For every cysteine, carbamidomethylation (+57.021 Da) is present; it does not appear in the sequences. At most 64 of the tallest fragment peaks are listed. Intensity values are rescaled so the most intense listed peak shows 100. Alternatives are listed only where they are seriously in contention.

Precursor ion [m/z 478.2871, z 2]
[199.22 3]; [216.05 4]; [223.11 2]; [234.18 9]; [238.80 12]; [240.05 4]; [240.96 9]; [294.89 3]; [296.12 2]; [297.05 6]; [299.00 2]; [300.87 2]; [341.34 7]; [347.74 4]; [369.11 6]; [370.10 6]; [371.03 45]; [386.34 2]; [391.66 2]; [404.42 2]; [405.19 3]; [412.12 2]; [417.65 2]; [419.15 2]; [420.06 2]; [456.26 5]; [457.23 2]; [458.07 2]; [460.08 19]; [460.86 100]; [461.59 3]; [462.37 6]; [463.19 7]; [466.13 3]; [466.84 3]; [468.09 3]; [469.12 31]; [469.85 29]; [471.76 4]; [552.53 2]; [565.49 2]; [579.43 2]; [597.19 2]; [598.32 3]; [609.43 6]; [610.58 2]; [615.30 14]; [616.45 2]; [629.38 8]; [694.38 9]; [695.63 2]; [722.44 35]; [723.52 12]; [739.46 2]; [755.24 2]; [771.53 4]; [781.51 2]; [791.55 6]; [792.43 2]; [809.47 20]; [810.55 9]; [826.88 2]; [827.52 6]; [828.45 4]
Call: ALRPNGLSK
Confidence in the match: very strong
Monoisotopic mass: 954.5611 Da; Bond coverage: 5 of 8
Peak annotations: y2 234.18; b3 341.34; precursor-18^2+ 469.12; y6-17 598.32; b6 609.43; b6 isotope 610.58; y6 615.30; y6 isotope 616.45; a7 694.38; b7 722.44; b7 isotope 723.52; y7 771.53; a8 781.51; b8-18 791.55; b8 809.47; b8 isotope 810.55

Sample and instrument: The sample derives from Arabidopsis thaliana. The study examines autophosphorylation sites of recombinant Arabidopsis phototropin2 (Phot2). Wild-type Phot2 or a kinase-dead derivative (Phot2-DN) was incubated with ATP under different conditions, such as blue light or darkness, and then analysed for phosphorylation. Recorded for this sample: material: recombinant phototropin2 protein. Digestion was done with trypsin. Peptides were fragmented with CID and the spectra were recorded on LTQ Orbitrap. Fragment masses are of low resolution, good to about 0.5 m/z.